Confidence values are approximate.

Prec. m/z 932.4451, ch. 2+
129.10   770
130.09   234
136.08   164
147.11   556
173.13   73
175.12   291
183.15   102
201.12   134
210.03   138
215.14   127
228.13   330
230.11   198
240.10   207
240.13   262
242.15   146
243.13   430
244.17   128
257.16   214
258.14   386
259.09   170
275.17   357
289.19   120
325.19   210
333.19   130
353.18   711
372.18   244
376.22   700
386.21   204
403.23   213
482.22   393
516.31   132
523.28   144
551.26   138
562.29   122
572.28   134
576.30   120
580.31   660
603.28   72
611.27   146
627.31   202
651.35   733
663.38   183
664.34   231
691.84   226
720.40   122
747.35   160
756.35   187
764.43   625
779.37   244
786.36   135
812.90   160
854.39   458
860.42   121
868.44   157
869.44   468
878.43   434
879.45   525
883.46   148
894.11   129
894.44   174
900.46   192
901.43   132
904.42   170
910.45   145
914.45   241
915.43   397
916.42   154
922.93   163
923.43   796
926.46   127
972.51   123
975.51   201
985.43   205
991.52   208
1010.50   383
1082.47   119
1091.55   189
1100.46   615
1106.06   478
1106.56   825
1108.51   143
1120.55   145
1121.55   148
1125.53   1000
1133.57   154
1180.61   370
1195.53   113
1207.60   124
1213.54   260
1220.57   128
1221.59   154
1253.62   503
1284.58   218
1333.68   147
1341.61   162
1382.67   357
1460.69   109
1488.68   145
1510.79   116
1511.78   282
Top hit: [-17.0265]-QQLEEKDMDIAGFTQK (very high, 99%)
PTMs: cyclisation to pyroglutamate on the N-terminus
Mass error: +1.9 ppm
Share of listed intensity explained: 57%
Bonds covered: 14 of 15
Protein's organism: Homo sapiens
Measured neutral mass: 1862.876 Da
Assignments: 129.10 y1-18; 130.09 y1-17; 147.11 y1; 215.14 int(LE-28); 230.11 int(TQ); 240.10 b2; 242.15 int(QL); 243.13 int(LE); 257.16 y2-18; 258.14 y2-17; 259.09 int(EE); 275.17 y2; 325.19 a3; 353.18 b3; 372.18 int(LEE); 376.22 y3; 482.22 b4; 580.31 y5; 611.27 b5; 627.31 y11(2+); 651.35 y6; 691.84 y12(2+); 747.35 y13-18(2+); 756.35 y13(2+); 764.43 y7; 786.36 b14-18(2+); 812.90 y14(2+); 854.39 b7; 879.45 y8; 923.43 p-18(2+); 985.43 b8; 1010.50 y9; 1100.46 b9; 1125.53 y10; 1195.53 b10-18; 1213.54 b10; 1253.62 y11; 1284.58 b11; 1341.61 b12; 1382.67 y12; 1488.68 b13

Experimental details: Sample origin: Homo sapiens. The sample: material: glioblastoma cell line cells. Fragmentation used: HCD.